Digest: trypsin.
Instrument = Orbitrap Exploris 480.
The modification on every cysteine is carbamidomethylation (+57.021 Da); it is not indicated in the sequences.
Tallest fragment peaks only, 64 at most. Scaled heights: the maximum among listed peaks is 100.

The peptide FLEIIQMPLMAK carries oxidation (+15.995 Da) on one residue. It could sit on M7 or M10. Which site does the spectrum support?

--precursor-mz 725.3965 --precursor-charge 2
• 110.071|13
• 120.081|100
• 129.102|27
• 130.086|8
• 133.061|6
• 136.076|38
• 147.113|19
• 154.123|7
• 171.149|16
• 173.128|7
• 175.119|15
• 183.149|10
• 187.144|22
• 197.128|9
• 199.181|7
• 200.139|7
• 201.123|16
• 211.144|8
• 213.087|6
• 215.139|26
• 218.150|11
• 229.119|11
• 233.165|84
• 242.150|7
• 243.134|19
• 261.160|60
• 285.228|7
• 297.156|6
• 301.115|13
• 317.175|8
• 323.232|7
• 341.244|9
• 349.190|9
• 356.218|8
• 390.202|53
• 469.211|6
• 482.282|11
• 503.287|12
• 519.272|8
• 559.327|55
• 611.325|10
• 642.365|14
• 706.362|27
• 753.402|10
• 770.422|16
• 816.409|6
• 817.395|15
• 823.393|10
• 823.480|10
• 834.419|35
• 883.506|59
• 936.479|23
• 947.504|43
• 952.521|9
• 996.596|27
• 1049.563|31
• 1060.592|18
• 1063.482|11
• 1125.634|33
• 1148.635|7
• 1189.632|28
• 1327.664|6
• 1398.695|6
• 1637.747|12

site: M7 | peptide: FLEIIQM(ox)PLMAK. Localization to M7 is in line with y3 at 349.190 and y5 at 559.327; localization to M10 is not.

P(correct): 0.99
Matched peaks: 120.081 [imm F]; 233.165 [a2]; 261.160 [b2]; 883.506 [y8-CH4SO]; 559.327 [y5]; 390.202 [b3]; 947.504 [y8]; 834.419 [y7]; 1125.634 [y10-CH4SO]; 1189.632 [y10]; 996.596 [y9-CH4SO]; 129.102 [y1-H2O]; 706.362 [y6]; 215.139 [internal-LE-CO]; 243.134 [internal-LE]; 147.113 [y1]; 1060.592 [y9]; 201.123 [y2-NH3]; 770.422 [y7-CH4SO]; 817.395 [y7-NH3]; 642.365 [y6-CH4SO]; 503.287 [b4]; 218.150 [y2]; 183.149 [internal-PL-CO]; 349.190 [y3]; 130.086 [y1-NH3]; 356.218 [internal-LEI]; 211.144 [internal-PL]; 242.150 [internal-IQ]; 200.139 [y2-H2O]